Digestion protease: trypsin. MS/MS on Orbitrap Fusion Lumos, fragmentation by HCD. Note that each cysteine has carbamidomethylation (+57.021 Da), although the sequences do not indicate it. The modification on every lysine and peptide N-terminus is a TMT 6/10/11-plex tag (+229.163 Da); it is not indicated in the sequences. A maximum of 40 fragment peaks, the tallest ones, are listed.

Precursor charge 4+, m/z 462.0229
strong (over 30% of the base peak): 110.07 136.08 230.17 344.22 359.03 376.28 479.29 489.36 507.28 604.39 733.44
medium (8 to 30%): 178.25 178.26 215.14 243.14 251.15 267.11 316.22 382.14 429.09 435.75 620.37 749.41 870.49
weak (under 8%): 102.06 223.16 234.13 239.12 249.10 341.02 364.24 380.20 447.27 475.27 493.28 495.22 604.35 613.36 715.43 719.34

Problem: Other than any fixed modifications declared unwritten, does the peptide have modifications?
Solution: Modifications to report: none.

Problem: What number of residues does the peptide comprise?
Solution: The peptide is 11 residues long.

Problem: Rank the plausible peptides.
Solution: NYLELLHEDLK
Confidence: 0.99
Not ruled out: nothing close

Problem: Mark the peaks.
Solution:
507.28,b2
344.22,b1
733.44,y4
110.07,imm H
479.29,a2
489.36,y2
604.39,y3
136.08,imm Y
376.28,y1
230.17,intact tag
435.75,y5^2
316.22,a1
215.14,int. LE-CO
267.11,int. HE
870.49,y5
251.15,int. LH
620.37,b3
382.14,int. HED
749.41,b4
243.14,int. LE
223.16,int. LH-CO
239.12,int. HE-CO
493.28,int. ELLH
604.35,y8-H2O^2
495.22,int. LHED
102.06,imm E
715.43,y4-H2O
364.24,int. LLH
249.10,int. HE-H2O
380.20,int. LHE
613.36,y8^2

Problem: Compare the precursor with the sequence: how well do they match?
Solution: Calculation gives m/z 462.0185, hence an error of +9.5 ppm.

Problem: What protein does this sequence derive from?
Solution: Small ribosomal subunit protein uS3 (rpsC, B8G1X2), residues 27 to 37.

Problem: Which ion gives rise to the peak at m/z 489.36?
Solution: The peak at m/z 489.36 belongs to y2, i.e. the last 2 residues (LK), charge 1+.

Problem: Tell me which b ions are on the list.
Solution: b1, b2, b3 and b4.